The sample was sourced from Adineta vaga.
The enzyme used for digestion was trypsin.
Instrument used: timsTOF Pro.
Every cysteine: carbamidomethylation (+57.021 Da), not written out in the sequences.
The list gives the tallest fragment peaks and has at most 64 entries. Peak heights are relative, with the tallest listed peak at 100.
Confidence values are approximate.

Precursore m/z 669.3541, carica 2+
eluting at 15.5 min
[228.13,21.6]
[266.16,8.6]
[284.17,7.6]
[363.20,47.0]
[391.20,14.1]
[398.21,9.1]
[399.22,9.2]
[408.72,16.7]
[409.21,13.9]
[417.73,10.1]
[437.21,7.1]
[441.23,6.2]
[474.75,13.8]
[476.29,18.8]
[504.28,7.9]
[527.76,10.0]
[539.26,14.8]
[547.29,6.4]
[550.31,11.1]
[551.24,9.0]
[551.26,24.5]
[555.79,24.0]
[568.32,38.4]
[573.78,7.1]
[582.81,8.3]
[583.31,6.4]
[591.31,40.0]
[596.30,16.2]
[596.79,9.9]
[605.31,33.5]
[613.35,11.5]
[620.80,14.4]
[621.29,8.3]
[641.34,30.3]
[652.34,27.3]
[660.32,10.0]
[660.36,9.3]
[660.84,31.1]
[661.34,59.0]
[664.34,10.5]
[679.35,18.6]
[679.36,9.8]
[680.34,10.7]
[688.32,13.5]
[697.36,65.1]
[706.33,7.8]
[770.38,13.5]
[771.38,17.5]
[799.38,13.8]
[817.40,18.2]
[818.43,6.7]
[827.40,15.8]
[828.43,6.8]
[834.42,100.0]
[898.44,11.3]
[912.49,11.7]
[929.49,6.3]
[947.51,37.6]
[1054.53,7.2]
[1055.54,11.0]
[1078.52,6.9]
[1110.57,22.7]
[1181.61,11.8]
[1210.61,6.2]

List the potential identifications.
- GVAYLHEGLNHK, 0.99

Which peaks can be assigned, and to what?
284.17 = y(2) | 398.21 = y(3) | 568.32 = y(5) | 697.36 = y(6) | 834.42 = y(7) | 947.51 = y(8) | 1110.57 = y(9) | 555.79 = y(9)^2 | 1181.61 = y(10) | 591.31 = y(10)^2 | 228.13 = b(3) | 391.20 = b(4) | 504.28 = b(5) | 641.34 = b(6) | 770.38 = b(7) | 827.40 = b(8) | 1054.53 = b(10) | 596.30 = b(11)^2 | 266.16 = y(2)-H2O | 679.35 = y(6)-H2O | 680.34 = y(6)-NH3 | 817.40 = y(7)-NH3 | 929.49 = y(8)-H2O | 363.20 = a(4) | 613.35 = a(6) | 660.84 = p-NH3^2 | 437.21 = int. LHEG

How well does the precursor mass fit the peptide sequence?
Theory gives m/z 669.3517; the error is then +3.6 ppm.

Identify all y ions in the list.
y2, y3, y5, y6, y7, y8, y9 and y10.